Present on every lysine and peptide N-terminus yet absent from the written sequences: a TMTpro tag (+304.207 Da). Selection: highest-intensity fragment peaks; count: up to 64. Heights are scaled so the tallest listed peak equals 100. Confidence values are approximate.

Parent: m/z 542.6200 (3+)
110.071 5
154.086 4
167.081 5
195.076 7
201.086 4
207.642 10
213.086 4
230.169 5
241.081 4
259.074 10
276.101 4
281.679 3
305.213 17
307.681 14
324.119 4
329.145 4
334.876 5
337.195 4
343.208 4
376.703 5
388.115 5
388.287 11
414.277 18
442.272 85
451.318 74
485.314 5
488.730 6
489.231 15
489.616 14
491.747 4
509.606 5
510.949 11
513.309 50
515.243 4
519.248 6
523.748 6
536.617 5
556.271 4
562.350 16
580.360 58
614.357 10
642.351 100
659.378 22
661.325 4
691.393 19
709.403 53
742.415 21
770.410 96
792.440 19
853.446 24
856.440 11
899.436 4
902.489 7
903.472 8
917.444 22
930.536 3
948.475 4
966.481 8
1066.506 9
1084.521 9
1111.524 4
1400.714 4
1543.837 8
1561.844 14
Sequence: HAEQM[+15.9949]EEK [confident, 99%]
Formula: C56[13C]14H114N14[15N]4O23S
Calculated monoisotopic mass: 1624.8376 Da
Intensity explained: 74%
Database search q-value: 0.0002
From protein: Golgin subfamily A member 4 (Golga4, Q91VW5)
Location: 1077-1084
Precursor neutral mass: 1624.838 Da
Peak labels: 110.071 = imm(H), 201.086 = AE internal, 276.101 = QM[+15.9949] internal, 281.679 = y2-H2O++, 305.213 = whole tag, 329.145 = AEQ internal, 376.703 = b4-H2O++, 414.277 = a1+, 442.272 = b1+, 451.318 = y1+, 485.314 = a2+, 513.309 = b2+, 523.748 = b6++, 536.617 = parent-H2O+++, 562.350 = y2-H2O+, 580.360 = y2+, 614.357 = a3+, 642.351 = b3+, 691.393 = y3-H2O+, 709.403 = y3+, 742.415 = a4+, 770.410 = b4+, 792.440 = y4-CH4SO+, 853.446 = b5-CH4SO+, 856.440 = y4+, 899.436 = b5-H2O+, 917.444 = b5+, 966.481 = y5-H2O+, 1111.524 = b7-CH4SO+

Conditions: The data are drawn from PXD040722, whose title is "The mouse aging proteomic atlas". The sample was obtained from Mus musculus. Digestion was done with trypsin. Spectrometer: Orbitrap Fusion Lumos.